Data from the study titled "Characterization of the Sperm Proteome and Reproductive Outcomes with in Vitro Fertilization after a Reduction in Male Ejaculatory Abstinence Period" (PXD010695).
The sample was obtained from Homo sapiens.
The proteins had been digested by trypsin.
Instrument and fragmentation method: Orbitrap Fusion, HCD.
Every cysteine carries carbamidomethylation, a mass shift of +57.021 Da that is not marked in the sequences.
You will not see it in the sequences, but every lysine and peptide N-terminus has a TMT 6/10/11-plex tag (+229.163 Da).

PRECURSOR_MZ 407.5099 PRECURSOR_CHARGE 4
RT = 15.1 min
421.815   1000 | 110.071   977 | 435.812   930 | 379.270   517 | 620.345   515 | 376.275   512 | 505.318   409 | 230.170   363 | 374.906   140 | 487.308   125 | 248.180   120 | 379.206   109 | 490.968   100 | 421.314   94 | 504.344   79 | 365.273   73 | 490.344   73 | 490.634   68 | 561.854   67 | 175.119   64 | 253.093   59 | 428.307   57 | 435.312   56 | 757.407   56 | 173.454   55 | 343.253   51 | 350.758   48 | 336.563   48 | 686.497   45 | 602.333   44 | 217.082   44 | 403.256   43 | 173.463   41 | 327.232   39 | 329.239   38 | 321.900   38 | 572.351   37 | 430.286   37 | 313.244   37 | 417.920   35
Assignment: IKGIHDEK 99%
Calculated mass: 1626.0073 Da | Mass error: +1.9 ppm | Explained intensity: 71% | Organism: Homo sapiens
Assigned peaks:
110.07,immonium H
435.81,b4^2
379.27,b3^2
620.35,y3
376.28,y1
505.32,y2
230.17,whole tag
374.91,b6^3
487.31,y2-18
379.21,y4^2
504.34,b5^2
561.85,b6^2
253.09,internal HD
757.41,y4
343.25,b1
350.76,b2^2
336.56,b5^3
602.33,y3-18
403.26,precursor-17^4
417.92,b7^3